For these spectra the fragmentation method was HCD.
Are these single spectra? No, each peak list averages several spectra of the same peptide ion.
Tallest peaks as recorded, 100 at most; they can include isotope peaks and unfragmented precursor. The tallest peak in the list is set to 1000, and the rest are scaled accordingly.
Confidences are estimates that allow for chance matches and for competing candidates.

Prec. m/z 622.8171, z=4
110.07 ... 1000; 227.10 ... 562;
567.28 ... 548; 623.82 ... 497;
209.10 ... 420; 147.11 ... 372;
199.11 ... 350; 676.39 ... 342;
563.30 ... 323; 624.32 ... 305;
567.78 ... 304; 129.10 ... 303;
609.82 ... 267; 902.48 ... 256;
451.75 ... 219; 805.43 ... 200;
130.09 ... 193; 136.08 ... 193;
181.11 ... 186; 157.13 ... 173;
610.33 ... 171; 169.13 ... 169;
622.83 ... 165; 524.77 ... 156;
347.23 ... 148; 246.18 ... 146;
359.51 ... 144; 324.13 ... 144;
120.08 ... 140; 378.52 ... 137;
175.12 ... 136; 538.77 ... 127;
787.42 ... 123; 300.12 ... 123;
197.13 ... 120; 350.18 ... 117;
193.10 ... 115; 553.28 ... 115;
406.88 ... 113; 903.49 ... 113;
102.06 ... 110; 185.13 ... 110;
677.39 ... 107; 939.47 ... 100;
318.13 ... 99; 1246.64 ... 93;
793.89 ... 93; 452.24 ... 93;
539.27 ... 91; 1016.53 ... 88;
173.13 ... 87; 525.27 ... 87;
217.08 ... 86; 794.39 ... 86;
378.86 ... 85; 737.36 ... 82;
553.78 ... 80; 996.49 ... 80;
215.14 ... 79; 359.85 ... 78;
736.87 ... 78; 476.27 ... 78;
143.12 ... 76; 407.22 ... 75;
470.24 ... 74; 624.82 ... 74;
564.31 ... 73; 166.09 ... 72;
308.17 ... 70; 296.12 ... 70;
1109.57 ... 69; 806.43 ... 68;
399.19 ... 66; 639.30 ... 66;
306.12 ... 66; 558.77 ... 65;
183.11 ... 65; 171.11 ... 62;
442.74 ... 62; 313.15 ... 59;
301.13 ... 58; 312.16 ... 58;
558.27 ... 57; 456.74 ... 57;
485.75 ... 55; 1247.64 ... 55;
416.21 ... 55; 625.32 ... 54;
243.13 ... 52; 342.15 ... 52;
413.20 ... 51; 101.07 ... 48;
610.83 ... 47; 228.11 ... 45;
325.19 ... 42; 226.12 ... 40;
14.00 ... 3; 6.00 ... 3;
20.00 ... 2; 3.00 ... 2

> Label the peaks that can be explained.
147.11 y(1) | 246.18 y(2) | 347.23 y(3) | 476.27 y(4) | 563.30 y(5) | 676.39 y(6) | 805.43 y(7) | 902.48 y(8) | 451.75 y(8) 2+ | 1016.53 y(9) | 209.10 b(2) | 324.13 b(3) | 939.47 b(8) | 470.24 b(8) 2+ | 538.77 b(9) 2+ | 359.51 b(9) 3+ | 567.28 b(10) 2+ | 378.52 b(10) 3+ | 1246.64 b(11) | 416.21 b(11) 3+ | 736.87 b(13) 2+ | 793.89 b(14) 2+ | 129.10 y(1)-H2O | 130.09 y(1)-NH3 | 787.42 y(7)-H2O | 442.74 y(8)-H2O 2+ | 306.12 b(3)-H2O | 558.27 b(10)-H2O 2+ | 181.11 a(2) | 143.12 internal-GL-CO | 171.11 internal-GL | 199.11 internal-PE-CO | 215.14 internal-EI-CO | 217.08 internal-SE | 227.10 internal-PE | 243.13 internal-EI | 300.12 internal-SET-H2O | 301.13 internal-YH | 308.17 internal-HGL | 318.13 internal-SET | 325.19 internal-PNL | 625.32 internal-PNLYH | 102.06 E immonium | 110.07 H immonium | 136.08 Y immonium | 228.11 internal-PE iso1 | 359.85 b(9) 3+ iso1 | 378.86 b(10) 3+ iso1 | 452.24 y(8) 2+ iso1 | 539.27 b(9) 2+ iso1 | 558.77 b(10)-H2O 2+ iso1 | 564.31 y(5) iso1 | 567.78 b(10) 2+ iso1 | 677.39 y(6) iso1 | 737.36 b(13) 2+ iso1 | 794.39 b(14) 2+ iso1 | 806.43 y(7) iso1 | 903.49 y(8) iso1 | 1247.64 b(11) iso1

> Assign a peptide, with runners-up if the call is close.
HADKPNLYHGLPENPEISETVK
Conf.: very high

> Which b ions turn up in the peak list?
b2, b3, b8, b9, b10, b11, b13 and b14.